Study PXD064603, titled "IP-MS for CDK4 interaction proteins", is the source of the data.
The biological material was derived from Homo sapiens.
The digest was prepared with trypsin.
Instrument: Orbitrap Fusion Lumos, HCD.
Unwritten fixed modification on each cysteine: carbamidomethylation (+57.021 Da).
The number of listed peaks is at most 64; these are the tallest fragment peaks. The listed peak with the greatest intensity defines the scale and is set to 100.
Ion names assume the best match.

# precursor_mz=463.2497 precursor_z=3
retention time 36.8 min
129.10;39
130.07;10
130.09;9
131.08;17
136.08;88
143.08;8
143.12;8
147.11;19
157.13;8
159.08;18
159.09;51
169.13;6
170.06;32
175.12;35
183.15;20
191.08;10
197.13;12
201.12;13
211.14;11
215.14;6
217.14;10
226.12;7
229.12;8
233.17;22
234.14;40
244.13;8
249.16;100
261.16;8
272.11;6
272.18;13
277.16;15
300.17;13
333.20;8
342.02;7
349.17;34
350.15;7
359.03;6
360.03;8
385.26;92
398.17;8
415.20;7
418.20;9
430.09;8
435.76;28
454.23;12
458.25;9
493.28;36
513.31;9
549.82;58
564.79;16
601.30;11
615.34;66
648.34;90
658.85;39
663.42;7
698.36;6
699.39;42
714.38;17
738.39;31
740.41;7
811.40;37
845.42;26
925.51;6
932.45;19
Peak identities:
y1 +R 175.12
y3 +PL 385.26
y7²⁺ 435.76
y8²⁺ +D 493.28
y9²⁺ +L 549.82
y10²⁺ +M 615.34
y11²⁺ +S 658.85
b2 +AS 159.08
y6-NH3 740.41
b3-H2O 272.11
a2 131.08
Candidates, best first:
1. ASMLDITRDPLR	99%
Elemental formula: C58H102N18O19S
Monoisotopic mass: 1386.7289 Da
Precursor error: -1.2 ppm
Bond coverage: 7 of 11
Taxon: Homo sapiens
Measured neutral mass: 1386.727 Da